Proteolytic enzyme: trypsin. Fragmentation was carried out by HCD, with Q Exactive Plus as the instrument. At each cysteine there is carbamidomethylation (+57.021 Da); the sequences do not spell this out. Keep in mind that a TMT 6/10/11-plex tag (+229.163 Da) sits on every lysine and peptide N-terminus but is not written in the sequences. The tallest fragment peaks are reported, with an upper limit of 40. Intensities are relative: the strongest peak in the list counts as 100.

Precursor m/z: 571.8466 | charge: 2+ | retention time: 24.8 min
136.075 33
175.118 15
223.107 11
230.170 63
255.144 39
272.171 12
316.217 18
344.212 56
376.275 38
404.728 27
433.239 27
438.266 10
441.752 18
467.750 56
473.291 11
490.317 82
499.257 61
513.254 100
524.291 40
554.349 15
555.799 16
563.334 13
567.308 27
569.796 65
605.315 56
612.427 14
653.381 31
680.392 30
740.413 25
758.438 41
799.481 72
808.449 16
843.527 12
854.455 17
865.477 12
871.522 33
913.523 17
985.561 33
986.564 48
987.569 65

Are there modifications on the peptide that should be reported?
None to report.

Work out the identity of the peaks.
y(1) at 175.12 | y(2) at 272.17 | y(7) at 799.48 | b(1) at 344.21 | b(3) at 554.35 | b(5) at 758.44 | b(6) at 871.52 | y(2)-NH3 at 255.14 | a(1) at 316.22 | a(6) at 843.53 | precursor-NH3^2+ at 563.33 | intact tag at 230.17

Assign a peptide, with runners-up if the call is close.
NPIFGLPR
P(correct): 99%